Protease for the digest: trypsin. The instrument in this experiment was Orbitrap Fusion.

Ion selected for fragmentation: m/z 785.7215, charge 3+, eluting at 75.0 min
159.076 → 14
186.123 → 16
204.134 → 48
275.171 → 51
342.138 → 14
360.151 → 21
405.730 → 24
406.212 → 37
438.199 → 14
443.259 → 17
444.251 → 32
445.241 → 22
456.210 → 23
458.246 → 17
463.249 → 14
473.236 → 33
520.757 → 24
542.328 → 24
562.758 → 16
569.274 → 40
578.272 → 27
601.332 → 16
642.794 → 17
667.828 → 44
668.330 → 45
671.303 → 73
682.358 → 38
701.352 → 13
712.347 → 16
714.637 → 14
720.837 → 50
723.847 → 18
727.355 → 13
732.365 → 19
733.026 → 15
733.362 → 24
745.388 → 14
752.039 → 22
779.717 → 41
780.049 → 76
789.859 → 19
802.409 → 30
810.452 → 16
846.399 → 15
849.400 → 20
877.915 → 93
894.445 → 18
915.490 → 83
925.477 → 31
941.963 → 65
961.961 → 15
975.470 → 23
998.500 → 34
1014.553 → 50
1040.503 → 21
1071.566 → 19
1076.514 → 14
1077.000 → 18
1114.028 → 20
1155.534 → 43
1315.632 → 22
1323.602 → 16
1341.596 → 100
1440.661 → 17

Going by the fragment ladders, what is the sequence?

The precursor's neutral mass is 2354.143 Da, given m/z 785.7215 and charge 3+.

For the y series, read from the C-terminus and start from water plus a proton (19.018):
y2 204.134: +185.116 = a gap, perhaps G + K
y3 275.171: +71.037 = A
y4 406.212: +131.041 = M
y5 569.274: +163.062 = Y
y6 682.358: +113.084 = L/I
y7 810.452: +128.094 = K
y8 925.477: +115.025 = D
y9 1040.503: +115.026 = D
y10 1155.534: +115.031 = D
y ion 1341.596: +186.062 = a gap, perhaps W, or A + D, or E + G
y ion 1440.661: +99.065 = V
Interval from the last y ion to the full peptide (MH+): 914.49 = an unread stretch

b series, N-terminal end first, starting from the mass of a proton (1.007):
b2 159.076: +158.069 = a gap, perhaps A + S, or G + T
b4 360.151: +201.075 = a gap, perhaps N + S
b5 473.236: +113.085 = L/I
b6 601.332: +128.096 = K
b8 745.388: +144.056 = a gap, perhaps G + S
b9 802.409: +57.021 = G
b10 915.490: +113.081 = L/I
b11 1014.553: +99.063 = V
b12 1071.566: +57.013 = G
b14 1315.632: +244.066 = a gap, perhaps D + E

The complement of y 1155.534 lies 129.06 from b 1071.566: E

The steps fix [158.069 Da][201.075 Da]LK[144.056 Da]GLVGEDDDKLYMA[185.116 Da], where a mass stands for residues that they leave open. L is written for L/I.

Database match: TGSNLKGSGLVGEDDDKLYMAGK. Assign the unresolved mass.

158.069 Da is TG, whose residues add up to 158.069.
201.075 Da is SN, whose residues add up to 201.075.
144.056 Da is GS, whose residues add up to 144.053.
185.116 Da is GK, whose residues add up to 185.116.
Its calculated mass is 2354.142 Da, and the precursor gives 2354.143.

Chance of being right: 99%
Annotation: {"204.134": "y2", "275.171": "y3", "406.212": "y4", "569.274": "y5", "682.358": "y6", "810.452": "y7", "405.730": "y7++", "925.477": "y8", "463.249": "y8++", "1040.503": "y9", "520.757": "y9++", "1155.534": "y10", "578.272": "y10++", "642.794": "y11++", "1341.596": "y12", "671.303": "y12++", "1440.661": "y13", "720.837": "y13++", "849.400": "y16++", "877.915": "y17++", "941.963": "y18++", "998.500": "y19++", "733.026": "y21+++", "752.039": "y22+++", "159.076": "b2", "360.151": "b4", "473.236": "b5", "601.332": "b6", "745.388": "b8", "802.409": "b9", "915.490": "b10", "458.246": "b10++", "1014.553": "b11", "1071.566": "b12", "1315.632": "b14", "975.470": "b19++", "1076.514": "b21++", "186.123": "y2-H2O", "1323.602": "y12-H2O", "342.138": "b4-H2O", "456.210": "b5-NH3", "445.241": "a5", "779.717": "precursor-H2O+++", "780.049": "precursor-NH3+++", "443.259": "int. SNLK", "733.362": "y21+++ 13C"}